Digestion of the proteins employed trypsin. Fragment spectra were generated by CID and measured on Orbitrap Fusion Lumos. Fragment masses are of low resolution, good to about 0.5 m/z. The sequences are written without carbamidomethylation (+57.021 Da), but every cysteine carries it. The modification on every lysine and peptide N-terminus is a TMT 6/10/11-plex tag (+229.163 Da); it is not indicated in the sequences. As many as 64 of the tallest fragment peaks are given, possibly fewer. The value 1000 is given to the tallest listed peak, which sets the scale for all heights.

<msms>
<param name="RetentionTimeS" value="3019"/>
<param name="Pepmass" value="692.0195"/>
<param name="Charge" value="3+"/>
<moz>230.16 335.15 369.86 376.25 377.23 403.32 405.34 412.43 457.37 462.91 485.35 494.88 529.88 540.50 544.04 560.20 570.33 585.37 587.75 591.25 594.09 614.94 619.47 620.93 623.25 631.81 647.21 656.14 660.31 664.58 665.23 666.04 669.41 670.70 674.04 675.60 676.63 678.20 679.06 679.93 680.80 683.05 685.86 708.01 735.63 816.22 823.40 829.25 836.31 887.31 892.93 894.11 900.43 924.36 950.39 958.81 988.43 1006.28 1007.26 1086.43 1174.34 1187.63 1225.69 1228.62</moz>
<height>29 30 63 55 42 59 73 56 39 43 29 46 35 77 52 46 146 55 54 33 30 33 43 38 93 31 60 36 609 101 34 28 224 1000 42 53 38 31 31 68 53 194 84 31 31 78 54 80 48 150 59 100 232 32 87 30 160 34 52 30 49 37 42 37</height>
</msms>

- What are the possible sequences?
  NLIVCAWTAM(ox)EHIDR (99%)

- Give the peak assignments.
  403.32 → y3
816.22 → y6
887.31 → y7
988.43 → y8
494.88 → y8²⁺
1174.34 → y9
587.75 → y9²⁺
623.25 → y10²⁺
457.37 → b2
570.33 → b3
829.25 → b5
900.43 → b6
1086.43 → b7
1187.63 → b8
892.93 → b13²⁺
950.39 → b14²⁺
669.41 → b4 or y5

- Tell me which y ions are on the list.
  y3, y6, y7, y8, y9 and y10.